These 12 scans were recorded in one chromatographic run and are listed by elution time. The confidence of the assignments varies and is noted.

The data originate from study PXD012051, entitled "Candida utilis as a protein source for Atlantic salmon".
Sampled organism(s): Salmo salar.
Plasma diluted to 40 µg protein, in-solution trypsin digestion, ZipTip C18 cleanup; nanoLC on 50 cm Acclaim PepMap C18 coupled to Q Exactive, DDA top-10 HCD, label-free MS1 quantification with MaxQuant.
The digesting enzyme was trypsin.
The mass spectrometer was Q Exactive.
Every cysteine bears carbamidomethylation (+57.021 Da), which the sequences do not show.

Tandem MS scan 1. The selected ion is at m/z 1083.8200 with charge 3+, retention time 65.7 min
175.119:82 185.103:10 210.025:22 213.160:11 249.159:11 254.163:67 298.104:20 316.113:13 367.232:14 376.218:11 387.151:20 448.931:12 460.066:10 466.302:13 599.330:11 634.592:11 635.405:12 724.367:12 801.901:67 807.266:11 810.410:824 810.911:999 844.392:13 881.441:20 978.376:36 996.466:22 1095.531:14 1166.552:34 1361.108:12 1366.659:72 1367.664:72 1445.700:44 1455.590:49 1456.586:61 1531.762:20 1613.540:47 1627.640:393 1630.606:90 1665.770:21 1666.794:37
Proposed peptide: YLEEDYCRNPDGDPRPWCFTTSPSKR picked at isotope +3
How sure: low
Next best: none found
Fragment assignments: 175.119 y(1), 249.159 a(2), 254.163 internal PR, 801.901 y(13)-NH3²⁺, 810.410 y(13)²⁺, 810.911 y(13)²⁺ 13C, 844.392 internal PRPWCF, 1366.659 y(11), 1367.664 y(11) 13C, 1455.590 b(11), 1456.586 b(11) 13C, 1627.640 b(13)

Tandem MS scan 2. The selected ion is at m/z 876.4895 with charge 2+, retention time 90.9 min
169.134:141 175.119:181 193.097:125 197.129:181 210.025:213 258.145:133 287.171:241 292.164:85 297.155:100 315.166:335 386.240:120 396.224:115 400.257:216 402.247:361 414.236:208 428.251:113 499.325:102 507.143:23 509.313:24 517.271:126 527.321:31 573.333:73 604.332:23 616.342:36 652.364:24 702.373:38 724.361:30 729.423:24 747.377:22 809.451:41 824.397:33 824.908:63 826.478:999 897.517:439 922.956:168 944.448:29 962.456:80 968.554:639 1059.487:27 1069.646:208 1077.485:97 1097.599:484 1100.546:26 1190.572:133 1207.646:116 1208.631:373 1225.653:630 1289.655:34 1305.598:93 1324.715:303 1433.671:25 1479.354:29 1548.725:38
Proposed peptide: IGSGLVQEAAPLVDK[Formyl]AR
How sure: high
Next best: none found
Fragment assignments: 175.119 y(1), 258.145 b(3), 287.171 a(4), 297.155 b(4)-H2O, 315.166 b(4), 400.257 a(5), 402.247 y(3), 428.251 b(5), 499.325 a(6), 509.313 b(6)-H2O, 517.271 y(4), 527.321 b(6), 604.332 y(11)-H2O²⁺, 616.342 y(5), 652.364 internal PLVDK[Formyl]A, 729.423 y(6), 809.451 y(7)-NH3, 826.478 y(7), 897.517 y(8), 968.554 y(9), 1097.599 y(10), 1207.646 y(11)-H2O, 1208.631 y(11)-NH3, 1225.653 y(11), 1324.715 y(12)

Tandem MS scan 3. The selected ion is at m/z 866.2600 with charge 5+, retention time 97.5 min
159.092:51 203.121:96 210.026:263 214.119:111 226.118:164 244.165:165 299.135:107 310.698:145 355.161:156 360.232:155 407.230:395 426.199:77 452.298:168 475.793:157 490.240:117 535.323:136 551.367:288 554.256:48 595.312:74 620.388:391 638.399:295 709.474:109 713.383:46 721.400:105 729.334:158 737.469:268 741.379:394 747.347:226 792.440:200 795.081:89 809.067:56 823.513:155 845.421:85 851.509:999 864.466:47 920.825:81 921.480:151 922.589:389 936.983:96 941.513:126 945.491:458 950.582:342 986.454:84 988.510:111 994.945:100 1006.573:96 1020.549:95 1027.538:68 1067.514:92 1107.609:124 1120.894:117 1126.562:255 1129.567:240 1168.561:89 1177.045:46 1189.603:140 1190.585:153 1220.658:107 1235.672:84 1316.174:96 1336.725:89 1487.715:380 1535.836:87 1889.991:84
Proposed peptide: RVPVVSVNVPGGSPFGFPEKDTGIPQEAQTQTTIAWKPYK picked at isotope +1
How sure: high
Next best: none found
Fragment assignments: 159.092 immonium W, 214.119 internal VN, 226.118 internal PQ, 299.135 internal PGGS, 310.698 b(6)-H2O²⁺, 355.161 internal PQE, 360.232 b(7)-H2O²⁺, 407.230 y(3), 426.199 internal PQEA, 452.298 b(4), 475.793 b(9)²⁺, 535.323 y(4), 551.367 b(5), 554.256 internal PQEAQ, 620.388 b(6)-H2O, 638.399 b(6), 709.474 a(7), 721.400 y(5), 737.469 b(7), 792.440 y(6), 823.513 a(8), 851.509 b(8), 922.589 a(9), 936.983 y(16)-NH3²⁺, 945.491 y(16)²⁺, 950.582 b(9), 1006.573 y(8), 1129.567 y(20)-H2O²⁺, 1235.672 y(10), 1336.725 y(11), 1535.836 y(13), 1889.991 y(16)

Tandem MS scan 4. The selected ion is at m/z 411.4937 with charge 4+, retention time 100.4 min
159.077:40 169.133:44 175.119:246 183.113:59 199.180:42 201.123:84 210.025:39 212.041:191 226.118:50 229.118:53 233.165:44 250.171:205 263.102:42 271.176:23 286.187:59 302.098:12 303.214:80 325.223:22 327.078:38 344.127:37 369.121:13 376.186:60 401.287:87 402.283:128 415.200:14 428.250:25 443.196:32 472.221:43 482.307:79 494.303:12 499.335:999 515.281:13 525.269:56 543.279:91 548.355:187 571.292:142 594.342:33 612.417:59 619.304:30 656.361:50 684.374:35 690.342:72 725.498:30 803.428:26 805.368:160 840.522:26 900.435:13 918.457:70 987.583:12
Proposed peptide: LDADKIFDLLPVK[Formyl]K
How sure: low
Next best: none found
Fragment assignments: 201.123 a(2), 229.118 b(2), 494.303 y(8)²⁺, 515.281 a(5), 525.269 b(5)-H2O, 543.279 b(5), 612.417 y(5), 656.361 b(6), 725.498 y(6), 803.428 b(7), 840.522 y(7), 900.435 b(8)-H2O, 918.457 b(8), 987.583 y(8)

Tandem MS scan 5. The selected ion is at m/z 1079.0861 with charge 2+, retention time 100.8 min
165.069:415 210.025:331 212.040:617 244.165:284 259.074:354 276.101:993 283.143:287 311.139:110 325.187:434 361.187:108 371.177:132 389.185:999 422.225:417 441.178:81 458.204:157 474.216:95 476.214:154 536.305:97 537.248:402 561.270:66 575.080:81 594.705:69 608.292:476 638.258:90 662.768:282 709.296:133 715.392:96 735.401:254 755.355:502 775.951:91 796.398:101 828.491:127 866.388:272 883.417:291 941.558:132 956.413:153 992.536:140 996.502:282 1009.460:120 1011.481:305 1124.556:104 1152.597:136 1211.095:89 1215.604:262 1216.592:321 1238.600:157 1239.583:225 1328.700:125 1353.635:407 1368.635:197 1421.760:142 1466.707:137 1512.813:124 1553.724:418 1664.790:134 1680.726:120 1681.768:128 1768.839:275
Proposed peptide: LKDSSIALLHDIDAQFEIK picked at isotope +1
How sure: moderate
Next best: none found
Fragment assignments: 536.305 y(4), 608.292 y(10)²⁺, 715.392 b(7), 735.401 y(6), 828.491 b(8), 941.558 b(9), 1215.604 y(10), 1328.700 y(11), 1421.760 b(13), 1512.813 y(13)

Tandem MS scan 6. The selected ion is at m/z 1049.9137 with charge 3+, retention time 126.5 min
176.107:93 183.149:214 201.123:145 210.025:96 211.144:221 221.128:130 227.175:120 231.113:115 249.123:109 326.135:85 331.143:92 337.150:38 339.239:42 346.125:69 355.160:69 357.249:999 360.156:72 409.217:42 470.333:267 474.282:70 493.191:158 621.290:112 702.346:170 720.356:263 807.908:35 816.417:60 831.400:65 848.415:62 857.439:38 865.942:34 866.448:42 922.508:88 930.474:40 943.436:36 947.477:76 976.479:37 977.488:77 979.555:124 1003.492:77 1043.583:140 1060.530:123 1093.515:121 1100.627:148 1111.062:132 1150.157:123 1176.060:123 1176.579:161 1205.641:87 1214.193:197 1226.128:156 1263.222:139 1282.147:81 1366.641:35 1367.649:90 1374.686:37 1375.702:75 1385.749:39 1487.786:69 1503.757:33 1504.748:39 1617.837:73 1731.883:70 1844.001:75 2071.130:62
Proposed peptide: FTEDKVQVLELPYRGDDITMVLILPLK picked at isotope +2
How sure: very high
Next best: none found
Fragment assignments: 183.149 internal LP-CO, 211.144 internal LP, 221.128 a(2), 227.175 internal LI, 231.113 b(2)-H2O, 249.123 b(2), 339.239 y(3)-H2O, 346.125 internal TED, 357.249 y(3), 360.156 b(3)-H2O, 470.333 y(4), 493.191 b(4), 621.290 b(5), 702.346 b(6)-H2O, 720.356 b(6), 848.415 b(7), 922.508 y(16)²⁺, 947.477 b(8), 1003.492 b(17)²⁺, 1043.583 y(18)²⁺, 1263.222 y(22)²⁺, 1282.147 b(22)²⁺

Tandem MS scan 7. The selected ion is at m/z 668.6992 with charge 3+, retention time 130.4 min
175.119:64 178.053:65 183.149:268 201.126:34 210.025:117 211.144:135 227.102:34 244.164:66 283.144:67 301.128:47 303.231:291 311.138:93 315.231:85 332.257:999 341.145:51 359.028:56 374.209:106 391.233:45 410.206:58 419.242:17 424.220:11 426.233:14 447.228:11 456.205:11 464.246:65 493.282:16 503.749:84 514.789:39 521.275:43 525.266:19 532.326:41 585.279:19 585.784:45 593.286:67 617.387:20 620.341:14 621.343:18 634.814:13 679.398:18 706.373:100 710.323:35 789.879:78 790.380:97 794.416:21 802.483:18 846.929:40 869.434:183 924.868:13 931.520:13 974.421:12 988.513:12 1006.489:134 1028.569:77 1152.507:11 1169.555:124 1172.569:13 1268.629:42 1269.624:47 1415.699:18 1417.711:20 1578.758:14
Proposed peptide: QFSLDTGILPENIAIFPK picked at isotope +1
How sure: low
Next best: none found
Fragment assignments: 244.164 y(2), 374.209 y(3)-NH3, 391.233 y(3), 514.789 y(9)²⁺, 802.483 y(7), 931.520 y(8), 1028.569 y(9)

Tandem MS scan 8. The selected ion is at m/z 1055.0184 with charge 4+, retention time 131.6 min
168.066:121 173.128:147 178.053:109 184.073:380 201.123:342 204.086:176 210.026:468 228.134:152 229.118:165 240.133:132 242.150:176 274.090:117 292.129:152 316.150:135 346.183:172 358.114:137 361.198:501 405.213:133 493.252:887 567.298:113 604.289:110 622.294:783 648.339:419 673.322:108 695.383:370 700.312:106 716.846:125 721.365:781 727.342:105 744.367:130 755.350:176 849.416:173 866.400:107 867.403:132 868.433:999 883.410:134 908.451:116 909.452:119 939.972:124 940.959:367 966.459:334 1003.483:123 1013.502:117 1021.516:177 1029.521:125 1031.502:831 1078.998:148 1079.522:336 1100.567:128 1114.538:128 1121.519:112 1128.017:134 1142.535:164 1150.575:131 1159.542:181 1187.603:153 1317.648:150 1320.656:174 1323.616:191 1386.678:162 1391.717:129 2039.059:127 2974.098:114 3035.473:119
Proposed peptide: YNEKLPYGNQLALYQILEASTAQSDSGTQYFVEFNGR picked at isotope +2
How sure: high
Next best: none found
Fragment assignments: 201.123 internal VE-CO, 229.118 internal VE, 242.150 internal QL, 292.129 internal YQ, 346.183 y(3), 405.213 internal LYQ, 493.252 y(4), 604.289 b(10)²⁺, 622.294 y(5), 648.339 b(5), 721.365 y(6), 744.367 b(13)-NH3²⁺, 868.433 y(7), 908.451 b(7), 909.452 b(7) 13C, 1013.502 y(8)-H2O, 1031.502 y(8), 1079.522 b(9), 1142.535 y(9)-NH3, 1159.542 y(9), 1317.648 y(11), 1320.656 b(11), 1391.717 b(12)

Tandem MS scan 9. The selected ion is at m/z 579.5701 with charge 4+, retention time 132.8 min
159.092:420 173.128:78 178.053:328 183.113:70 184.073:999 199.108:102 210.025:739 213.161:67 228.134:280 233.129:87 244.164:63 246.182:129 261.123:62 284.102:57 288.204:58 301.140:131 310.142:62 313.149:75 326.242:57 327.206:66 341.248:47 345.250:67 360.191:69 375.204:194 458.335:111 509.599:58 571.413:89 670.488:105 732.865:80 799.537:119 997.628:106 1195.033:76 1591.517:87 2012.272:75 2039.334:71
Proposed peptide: LNVQTTWNMEVPTEVLLVVK picked at isotope +2
How sure: high
Next best: none found
Fragment assignments: 159.092 immonium W, 173.128 y(3)²⁺, 228.134 b(2), 246.182 y(2), 326.242 internal VLL, 327.206 b(3), 345.250 y(3), 458.335 y(4), 571.413 y(5), 670.488 y(6), 799.537 y(7), 997.628 y(9)

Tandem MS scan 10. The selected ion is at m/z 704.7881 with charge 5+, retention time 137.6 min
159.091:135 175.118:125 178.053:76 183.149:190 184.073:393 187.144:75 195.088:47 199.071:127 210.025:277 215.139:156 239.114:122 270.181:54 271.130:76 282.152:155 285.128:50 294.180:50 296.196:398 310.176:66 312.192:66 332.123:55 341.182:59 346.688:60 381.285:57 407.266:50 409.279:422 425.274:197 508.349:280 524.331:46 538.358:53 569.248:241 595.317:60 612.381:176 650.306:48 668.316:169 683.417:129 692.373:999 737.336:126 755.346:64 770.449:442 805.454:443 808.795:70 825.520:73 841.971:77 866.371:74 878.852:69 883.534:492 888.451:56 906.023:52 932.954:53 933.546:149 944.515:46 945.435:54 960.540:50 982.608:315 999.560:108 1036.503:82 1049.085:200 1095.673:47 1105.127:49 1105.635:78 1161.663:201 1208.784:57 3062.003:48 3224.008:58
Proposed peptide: THGICVSEPLTLIVWKNFFLDLKLPYSAVR picked at isotope +3
How sure: high
Next best: THGICVSEPLTLIVWKN[Deamidated]FFLDLKLPYSAVR picked at isotope +2 (very low)
The 1 Da shift has two readings: isotope or deamidation.
Fragment assignments, taking the likeliest candidate: 159.091 immonium W, 175.118 y(1), 239.114 b(2), 285.128 b(5)²⁺, 294.180 internal PLT-H2O, 312.192 internal PLT, 346.688 y(6)²⁺, 425.274 internal PLTL, 538.358 internal PLTLI, 569.248 b(5), 595.317 y(5), 650.306 b(6)-H2O, 668.316 b(6), 692.373 y(6), 737.336 b(7)-H2O, 755.346 b(7), 805.454 y(7), 841.971 y(14)²⁺, 866.371 b(8)-H2O, 906.023 y(15)²⁺, 933.546 y(8), 1105.127 y(18)²⁺, 1105.635 y(18)²⁺ 13C, 1161.663 y(10)

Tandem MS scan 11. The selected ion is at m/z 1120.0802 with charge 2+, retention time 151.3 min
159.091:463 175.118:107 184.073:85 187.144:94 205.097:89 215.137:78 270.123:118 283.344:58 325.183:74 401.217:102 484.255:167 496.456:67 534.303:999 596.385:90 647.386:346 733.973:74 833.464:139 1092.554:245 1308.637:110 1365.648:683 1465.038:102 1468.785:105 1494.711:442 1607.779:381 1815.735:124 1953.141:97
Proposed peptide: TLW[Oxidation]TILEGTDQMWLPVYR picked at isotope +1
How sure: high
Next best: none found
Fragment assignments: 159.091 immonium W, 175.118 y(1), 187.144 a(2), 215.137 b(2), 534.303 y(4), 647.386 y(5), 833.464 y(6), 1092.554 y(8), 1308.637 y(10), 1365.648 y(11), 1494.711 y(12), 1607.779 y(13)

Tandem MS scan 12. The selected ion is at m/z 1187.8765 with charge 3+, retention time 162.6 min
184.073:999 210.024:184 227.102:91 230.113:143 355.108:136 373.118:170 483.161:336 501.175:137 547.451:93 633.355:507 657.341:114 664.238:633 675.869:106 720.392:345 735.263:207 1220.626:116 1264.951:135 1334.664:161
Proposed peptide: CQ[Ammonia-loss]TQYAFDSPSAVADAMGGSLSGVMDVLSPEFIK
How sure: very low
Next best: none found
Fragment assignments: 227.102 internal PE, 230.113 internal TQ, 355.108 b(3)-H2O, 373.118 b(3), 483.161 b(4)-H2O, 501.175 b(4), 633.355 y(5), 664.238 b(5), 720.392 y(6)